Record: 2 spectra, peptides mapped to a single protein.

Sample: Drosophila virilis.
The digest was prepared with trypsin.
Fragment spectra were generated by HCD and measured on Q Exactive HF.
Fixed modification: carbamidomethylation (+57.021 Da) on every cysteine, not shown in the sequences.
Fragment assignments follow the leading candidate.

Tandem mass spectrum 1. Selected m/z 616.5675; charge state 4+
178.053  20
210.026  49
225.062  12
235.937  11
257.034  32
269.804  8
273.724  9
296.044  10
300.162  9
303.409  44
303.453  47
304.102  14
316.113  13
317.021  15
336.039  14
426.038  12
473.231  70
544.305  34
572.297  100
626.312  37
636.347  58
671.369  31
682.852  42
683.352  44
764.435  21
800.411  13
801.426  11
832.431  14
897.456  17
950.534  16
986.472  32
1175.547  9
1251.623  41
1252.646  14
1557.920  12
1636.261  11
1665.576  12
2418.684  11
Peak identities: 572.297 = b5, 473.231 = b4, 636.347 = y5, 683.352 = y11^2 iso1, 682.852 = y11^2, 1251.623 = y10, 626.312 = y10^2, 544.305 = a5, 986.472 = b9, 671.369 = b6, 764.435 = y6, 950.534 = y7, 1252.646 = b12-NH3, 832.431 = y14^2, 800.411 = b7, 316.113 = internal EAD
ID: RMGQVVEADILGDEWKGYQLR (0.99)

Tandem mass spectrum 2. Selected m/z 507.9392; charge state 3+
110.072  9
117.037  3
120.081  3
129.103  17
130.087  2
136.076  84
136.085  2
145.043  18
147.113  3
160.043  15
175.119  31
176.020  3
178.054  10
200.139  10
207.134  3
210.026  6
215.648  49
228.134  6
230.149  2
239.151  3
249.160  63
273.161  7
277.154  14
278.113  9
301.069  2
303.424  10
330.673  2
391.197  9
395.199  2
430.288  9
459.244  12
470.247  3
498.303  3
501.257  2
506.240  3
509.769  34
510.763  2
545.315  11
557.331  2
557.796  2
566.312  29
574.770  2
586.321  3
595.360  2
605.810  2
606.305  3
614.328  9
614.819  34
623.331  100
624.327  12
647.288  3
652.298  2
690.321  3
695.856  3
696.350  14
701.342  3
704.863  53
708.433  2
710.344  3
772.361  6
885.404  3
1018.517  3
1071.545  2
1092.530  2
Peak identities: 623.331 = y10^2, 136.076 = Imm-Y, 249.160 = a2, 704.863 = y11^2, 215.648 = y3^2, 509.769 = y8^2, 614.819 = y10-NH3^2, 175.119 = y1, 566.312 = y9^2, 277.154 = b2, 696.350 = y11-NH3^2, 459.244 = y7^2, 545.315 = y4, 200.139 = internal NL-CO, 391.197 = b3, 430.288 = y3, 614.328 = y10-H2O^2, 278.113 = internal YN, 273.161 = y4^2, 772.361 = y6-NH3, 228.134 = internal NL, 1018.517 = y8, 470.247 = y11^3, 695.856 = y11-H2O^2, 207.134 = y3-NH3^2, 501.257 = y8-NH3^2, 1092.530 = b9, 395.199 = y6^2, 330.673 = y5^2, 230.149 = internal TK, 557.796 = y9-NH3^2
ID: LYNLTKEDDVRR (0.99)

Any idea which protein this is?
40S ribosomal protein S6 (Dvir\GJ15976, B4MAT3).

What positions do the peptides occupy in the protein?
RMGQVVEADILGDEWKGYQLR (31-51), LYNLTKEDDVRR (144-155).

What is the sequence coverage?
33 of 248 residues, which is 13%.